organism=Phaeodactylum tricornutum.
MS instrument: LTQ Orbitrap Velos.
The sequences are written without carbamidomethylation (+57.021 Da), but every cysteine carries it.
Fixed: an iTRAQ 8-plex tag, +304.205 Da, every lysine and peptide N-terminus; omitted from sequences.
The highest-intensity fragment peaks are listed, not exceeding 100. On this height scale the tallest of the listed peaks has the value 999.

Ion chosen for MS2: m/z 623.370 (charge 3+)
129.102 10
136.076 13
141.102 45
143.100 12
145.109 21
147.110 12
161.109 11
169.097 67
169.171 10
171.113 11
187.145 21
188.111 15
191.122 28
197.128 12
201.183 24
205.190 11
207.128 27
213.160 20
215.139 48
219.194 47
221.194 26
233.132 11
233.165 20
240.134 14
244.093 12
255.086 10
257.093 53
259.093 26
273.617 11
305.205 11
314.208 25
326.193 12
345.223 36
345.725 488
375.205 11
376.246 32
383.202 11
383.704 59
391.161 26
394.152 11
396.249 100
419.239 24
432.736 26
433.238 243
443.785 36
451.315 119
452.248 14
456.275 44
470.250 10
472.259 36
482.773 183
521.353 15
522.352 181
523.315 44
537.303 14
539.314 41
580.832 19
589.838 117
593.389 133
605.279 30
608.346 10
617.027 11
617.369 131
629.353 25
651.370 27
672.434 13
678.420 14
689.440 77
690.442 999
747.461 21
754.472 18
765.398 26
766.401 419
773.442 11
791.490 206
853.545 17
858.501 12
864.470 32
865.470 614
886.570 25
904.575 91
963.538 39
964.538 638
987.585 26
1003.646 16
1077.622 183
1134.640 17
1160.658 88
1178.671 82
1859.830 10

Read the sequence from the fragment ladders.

For the precursor at m/z 623.370 in charge state 3+, the neutral mass is 1867.088 Da.

y series (read from the C-terminus; start 19.018, water plus a proton):
y1 451.315: +432.297 = K(+304.21)
y2 522.352: +71.037 = A
y3 593.389: +71.037 = A
y4 690.442: +97.053 = P
y5 791.490: +101.048 = T
y6 904.575: +113.085 = L/I
y7 1003.646: +99.071 = V
MH+ - last y ion: 864.45 = an unresolved gap

b series, N-terminal residue first, counted from a proton (1.007):
b1 376.246: +375.239 = A with the terminal +304.21
b2 523.315: +147.069 = F
b? 651.370: +128.055 = a mass that would fit Q, or A + G
b? 766.401: +115.031 = D
b? 865.470: +99.069 = V
b? 964.538: +99.068 = V
b? 1077.622: +113.084 = L/I
b? 1178.671: +101.049 = T

Putting the steps together: AF[gap 128.055]DVVLTPAAK. This is not a full sequence. Read L as L or I.

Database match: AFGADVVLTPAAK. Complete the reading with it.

128.055 = GA (calculated 128.059)
The whole peptide comes to 1867.103 Da, against 1867.088 measured.

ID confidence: 0.99
Ions assigned:
141.102,int. PA-CO
169.097,int. PA
187.145,int. LT-CO
197.128,int. LT-H2O
213.160,int. VL
215.139,int. LT
240.134,int. PAA
244.093,int. GAD
314.208,int. VLT
345.725,y4^2
376.246,b1
391.161,int. FGAD
396.249,y5^2
443.785,y6-H2O^2
451.315,y1
522.352,y2
523.315,b2
593.389,y3
617.369,p-H2O^3
651.370,b4
672.434,y4-H2O
690.442,y4
766.401,b5
791.490,y5
865.470,b6
886.570,y6-H2O
904.575,y6
964.538,b7
1003.646,y7
1077.622,b8
1160.658,b9-H2O
1178.671,b9